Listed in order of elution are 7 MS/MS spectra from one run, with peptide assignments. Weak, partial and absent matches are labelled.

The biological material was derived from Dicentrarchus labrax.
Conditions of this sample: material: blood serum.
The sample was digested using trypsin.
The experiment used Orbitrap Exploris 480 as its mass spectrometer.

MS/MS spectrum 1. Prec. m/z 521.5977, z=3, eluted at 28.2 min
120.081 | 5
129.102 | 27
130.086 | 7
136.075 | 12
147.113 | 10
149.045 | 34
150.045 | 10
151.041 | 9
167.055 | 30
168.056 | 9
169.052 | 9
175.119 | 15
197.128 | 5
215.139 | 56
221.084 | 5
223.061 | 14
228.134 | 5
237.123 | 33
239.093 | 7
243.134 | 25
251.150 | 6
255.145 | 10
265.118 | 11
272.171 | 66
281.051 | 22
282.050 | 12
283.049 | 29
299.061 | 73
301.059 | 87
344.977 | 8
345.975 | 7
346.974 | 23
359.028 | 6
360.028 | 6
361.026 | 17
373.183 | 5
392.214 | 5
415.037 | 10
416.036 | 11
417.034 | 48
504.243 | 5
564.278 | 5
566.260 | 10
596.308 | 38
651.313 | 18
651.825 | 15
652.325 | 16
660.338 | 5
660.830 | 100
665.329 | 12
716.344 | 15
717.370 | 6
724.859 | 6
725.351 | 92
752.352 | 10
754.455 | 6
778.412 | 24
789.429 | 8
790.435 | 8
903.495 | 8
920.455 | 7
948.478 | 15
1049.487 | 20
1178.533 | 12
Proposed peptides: {"LEQ(+0.98)SRPVTSYEPR": "99%"}
Matched peaks: imm. Y (136.075) | y1 (175.119) | internal-PV (197.128) | a2 (215.139) | b2 (243.134) | y2-NH3 (255.145) | y2 (272.171) | internal-Q(+0.98)SR (373.183) | y4 (564.278) | y10^2 (596.308) | y5 (651.313) | y11-H2O^2 (651.825) | y11-H2O^2 isotope (652.325) | y11^2 (660.830) | y12-H2O^2 (716.344) | y12^2 (725.351) | y6 (752.352) | y8 (948.478)

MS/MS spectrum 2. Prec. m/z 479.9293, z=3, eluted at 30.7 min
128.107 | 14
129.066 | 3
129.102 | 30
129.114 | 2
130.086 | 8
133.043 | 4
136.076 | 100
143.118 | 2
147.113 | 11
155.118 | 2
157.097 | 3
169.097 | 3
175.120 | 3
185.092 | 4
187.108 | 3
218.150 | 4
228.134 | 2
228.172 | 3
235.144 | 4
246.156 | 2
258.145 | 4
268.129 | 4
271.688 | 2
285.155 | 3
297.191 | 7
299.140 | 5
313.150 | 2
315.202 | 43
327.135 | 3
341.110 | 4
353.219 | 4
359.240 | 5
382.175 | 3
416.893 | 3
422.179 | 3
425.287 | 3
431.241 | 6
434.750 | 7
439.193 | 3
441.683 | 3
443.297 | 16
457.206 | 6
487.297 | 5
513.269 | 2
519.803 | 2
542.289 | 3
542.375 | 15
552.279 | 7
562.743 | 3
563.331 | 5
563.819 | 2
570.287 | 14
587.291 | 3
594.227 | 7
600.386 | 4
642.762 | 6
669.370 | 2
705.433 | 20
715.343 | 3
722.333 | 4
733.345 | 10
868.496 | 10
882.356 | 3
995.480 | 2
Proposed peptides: {"GAT(-18.01)TSGLYYVKPAK": "30%", "GATT(-18.01)SGLYYVKPAK": "30%", "GATTS(-18.01)GLYYVKPAK": "30%"}
Matched peaks (first sequence): b2 (129.066) | y1-H2O (129.102) | y1-NH3 (130.086) | imm. Y (136.076) | y1 (147.113) | internal-T(-18.01)T-CO (157.097) | internal-PA (169.097) | internal-T(-18.01)T (185.092) | y2 (218.150) | internal-VK (228.172) | internal-SGL (258.145) | y5^2 (271.688) | a4 (285.155) | y3-H2O (297.191) | internal-YY-CO (299.140) | b4 (313.150) | y3 (315.202) | internal-YY (327.135) | y6^2 (353.219) | b5-H2O (382.175) | y4-H2O (425.287) | y7^2 (434.750) | b6-H2O (439.193) | y4 (443.297) | b6 (457.206) | y9^2 (519.803) | b7-H2O (552.279) | b7 (570.287) | y6 (705.433) | b8-H2O (715.343) | b8 (733.345) | y7 (868.496) | b10 (995.480)

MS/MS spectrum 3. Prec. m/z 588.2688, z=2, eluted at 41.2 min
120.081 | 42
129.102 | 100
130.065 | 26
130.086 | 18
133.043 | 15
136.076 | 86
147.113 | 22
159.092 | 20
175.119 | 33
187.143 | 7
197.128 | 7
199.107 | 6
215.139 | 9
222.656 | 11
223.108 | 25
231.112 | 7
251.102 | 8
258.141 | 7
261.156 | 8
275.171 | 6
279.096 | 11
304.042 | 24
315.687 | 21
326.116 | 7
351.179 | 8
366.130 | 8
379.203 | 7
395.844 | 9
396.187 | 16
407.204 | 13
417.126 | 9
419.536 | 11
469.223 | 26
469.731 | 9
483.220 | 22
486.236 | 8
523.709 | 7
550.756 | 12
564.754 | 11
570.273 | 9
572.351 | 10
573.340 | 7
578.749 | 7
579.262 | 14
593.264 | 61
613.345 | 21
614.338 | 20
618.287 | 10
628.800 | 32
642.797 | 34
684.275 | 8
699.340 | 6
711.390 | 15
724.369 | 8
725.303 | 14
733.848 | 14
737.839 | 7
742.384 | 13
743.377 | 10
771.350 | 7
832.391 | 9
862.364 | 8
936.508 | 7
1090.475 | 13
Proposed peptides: {"C(+39.99)C(+57.02)LEGERLR": "40%", "none of these": "60%"}
Matched peaks: imm. C(cam) (133.043) | y1 (175.119) | b2 (304.042) | y5^2 (315.687) | b3 (417.126) | precursor-H2O^2 (579.262) | y5-NH3 (613.345) | y6-NH3 (742.384)

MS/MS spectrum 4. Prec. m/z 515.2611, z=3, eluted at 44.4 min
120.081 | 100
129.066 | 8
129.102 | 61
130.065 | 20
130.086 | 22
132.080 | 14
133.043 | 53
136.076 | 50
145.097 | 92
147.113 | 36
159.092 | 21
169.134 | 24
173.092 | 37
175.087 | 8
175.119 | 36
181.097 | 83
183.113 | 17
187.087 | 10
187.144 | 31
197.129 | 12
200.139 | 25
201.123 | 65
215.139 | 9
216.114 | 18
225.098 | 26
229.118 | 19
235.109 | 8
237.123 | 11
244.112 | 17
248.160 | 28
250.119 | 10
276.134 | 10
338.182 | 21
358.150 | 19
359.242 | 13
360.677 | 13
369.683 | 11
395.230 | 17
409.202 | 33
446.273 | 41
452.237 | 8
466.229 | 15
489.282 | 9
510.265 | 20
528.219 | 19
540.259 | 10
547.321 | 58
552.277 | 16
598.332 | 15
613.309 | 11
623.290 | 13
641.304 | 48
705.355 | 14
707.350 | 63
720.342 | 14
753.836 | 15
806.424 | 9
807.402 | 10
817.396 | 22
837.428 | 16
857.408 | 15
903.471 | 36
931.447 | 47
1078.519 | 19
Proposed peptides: {"TW(+15.99)SHLPVC(+57.02)TSALR": "65%", "TWSH(+15.99)LPVC(+57.02)TSALR": "5%", "none of these": "30%"}
Matched peaks (first sequence): imm. C(cam) (133.043) | imm. W (159.092) | y1 (175.119) | a2 (276.134) | internal-SHL (338.182) | y3 (359.242) | b6-H2O^2 (360.677) | b6^2 (369.683) | y4 (446.273) | y8^2 (452.237) | b4 (528.219) | internal-W(+15.99)SHL (540.259) | y5 (547.321) | a5 (613.309) | b5-H2O (623.290) | b5 (641.304) | y6 (707.350) | b6-H2O (720.342) | y7 (806.424) | b7 (837.428) | y8 (903.471)

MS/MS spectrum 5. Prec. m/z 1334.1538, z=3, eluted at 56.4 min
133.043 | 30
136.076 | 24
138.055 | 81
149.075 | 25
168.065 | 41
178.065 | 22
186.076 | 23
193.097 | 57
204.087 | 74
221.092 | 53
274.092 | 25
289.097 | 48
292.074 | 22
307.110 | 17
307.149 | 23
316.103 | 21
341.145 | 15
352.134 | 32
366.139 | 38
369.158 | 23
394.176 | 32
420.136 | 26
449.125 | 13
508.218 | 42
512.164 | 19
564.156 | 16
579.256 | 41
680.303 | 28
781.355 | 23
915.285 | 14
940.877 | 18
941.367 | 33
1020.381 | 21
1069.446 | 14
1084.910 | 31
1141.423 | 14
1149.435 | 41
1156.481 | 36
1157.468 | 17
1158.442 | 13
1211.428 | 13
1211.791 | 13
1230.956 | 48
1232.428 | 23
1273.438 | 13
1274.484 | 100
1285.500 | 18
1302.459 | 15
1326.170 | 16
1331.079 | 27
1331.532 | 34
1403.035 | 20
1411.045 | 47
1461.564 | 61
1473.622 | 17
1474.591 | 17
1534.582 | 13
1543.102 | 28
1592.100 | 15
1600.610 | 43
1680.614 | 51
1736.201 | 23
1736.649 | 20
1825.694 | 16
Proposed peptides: {"GYMC(+57.02)QC(+57.02)DYTC(+57.02)LSYEEC(+57.02)C(+57.02)RDYESQC(+57.02)TTANSC(+57.02)K selected as M+1": "99%"}
Matched peaks: imm. C(cam) (133.043) | imm. Y (136.076) | a2 (193.097) | b2 (221.092) | internal-C(+57.02)Q (289.097) | y2 (307.149) | b3 (352.134) | y3 (394.176) | internal-MC(+57.02)Q (420.136) | internal-C(+57.02)QC(+57.02) (449.125) | y4 (508.218) | b4 (512.164) | internal-C(+57.02)QC(+57.02)D (564.156) | y5 (579.256) | y6 (680.303) | y7 (781.355) | b7 (915.285) | y8 (941.367) | y16^2 (1020.381) | y9 (1069.446) | y17^2 (1084.910) | y18^2 (1149.435) | y10 (1156.481) | y19^2 (1230.956) | y20^2 (1274.484) | y11 (1285.500) | y22^2 (1411.045) | y23^2 (1461.564) | y24-NH3^2 (1534.582) | y24^2 (1543.102) | y25-NH3^2 (1592.100) | y25^2 (1600.610) | y26^2 (1680.614)

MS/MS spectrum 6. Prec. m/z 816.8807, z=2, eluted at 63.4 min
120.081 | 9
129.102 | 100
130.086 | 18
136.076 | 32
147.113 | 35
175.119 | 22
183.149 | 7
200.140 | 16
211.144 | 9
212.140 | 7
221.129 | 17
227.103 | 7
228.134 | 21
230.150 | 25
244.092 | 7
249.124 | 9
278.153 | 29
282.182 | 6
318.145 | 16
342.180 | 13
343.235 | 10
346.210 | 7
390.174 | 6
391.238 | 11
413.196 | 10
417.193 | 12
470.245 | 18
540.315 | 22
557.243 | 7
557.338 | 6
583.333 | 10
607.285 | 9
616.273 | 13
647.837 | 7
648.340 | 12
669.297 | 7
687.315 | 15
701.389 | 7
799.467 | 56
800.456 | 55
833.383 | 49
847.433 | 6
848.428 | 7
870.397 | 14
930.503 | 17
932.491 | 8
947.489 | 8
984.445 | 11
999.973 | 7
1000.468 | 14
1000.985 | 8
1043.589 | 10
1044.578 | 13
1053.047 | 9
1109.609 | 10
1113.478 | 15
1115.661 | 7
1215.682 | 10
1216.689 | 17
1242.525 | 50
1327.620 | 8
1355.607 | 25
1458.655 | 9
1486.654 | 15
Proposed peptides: {"C(+39.99)LRPC(+57.02)TVNEELMK": "70%", "none of these": "30%"}
Matched peaks: y1-H2O (129.102) | y1-NH3 (130.086) | y1 (147.113) | y2 (278.153) | y3 (391.238) | b3 (413.196) | b9^2 (557.243) | b11-H2O^2 (669.297) | b7 (870.397) | b8 (984.445) | b9 (1113.478) | b10 (1242.525) | a11 (1327.620) | b11 (1355.607) | a12 (1458.655) | b12 (1486.654)

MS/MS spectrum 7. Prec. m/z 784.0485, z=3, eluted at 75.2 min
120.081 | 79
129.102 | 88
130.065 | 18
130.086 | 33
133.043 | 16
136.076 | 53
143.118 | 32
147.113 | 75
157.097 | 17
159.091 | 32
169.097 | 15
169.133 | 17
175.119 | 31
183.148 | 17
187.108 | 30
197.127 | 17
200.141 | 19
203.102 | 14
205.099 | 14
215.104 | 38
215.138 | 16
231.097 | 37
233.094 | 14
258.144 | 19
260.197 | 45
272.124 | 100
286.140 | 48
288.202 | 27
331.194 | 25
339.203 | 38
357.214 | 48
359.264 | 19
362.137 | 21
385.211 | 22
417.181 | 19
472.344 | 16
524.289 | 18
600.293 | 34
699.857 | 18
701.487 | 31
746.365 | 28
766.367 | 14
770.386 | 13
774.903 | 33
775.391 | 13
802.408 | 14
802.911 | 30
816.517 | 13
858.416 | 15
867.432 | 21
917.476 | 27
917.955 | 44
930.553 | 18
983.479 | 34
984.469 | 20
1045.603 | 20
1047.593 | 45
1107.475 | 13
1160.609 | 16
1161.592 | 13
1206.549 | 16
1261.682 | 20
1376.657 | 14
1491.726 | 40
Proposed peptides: {"VDGLMTEIDDTDDNN(+0.98)TKLVLK": "90%", "VDGLMTEIDDTDDN(+0.98)NTKLVLK": "5%"}
Matched peaks (first sequence): y1-H2O (129.102) | y1-NH3 (130.086) | y1 (147.113) | a2 (187.108) | b2 (215.104) | y2 (260.197) | b3 (272.124) | internal-DGL (286.140) | a4 (357.214) | y3 (359.264) | internal-MTE (362.137) | b4 (385.211) | internal-DGLM (417.181) | y4 (472.344) | y6 (701.487) | y13^2 (746.365) | y14^2 (802.911) | y7 (816.517) | y15-H2O^2 (858.416) | y15^2 (867.432) | y16^2 (917.955) | y8 (930.553) | y17^2 (983.479) | y9 (1045.603) | y10 (1160.609) | y11 (1261.682) | y13 (1491.726)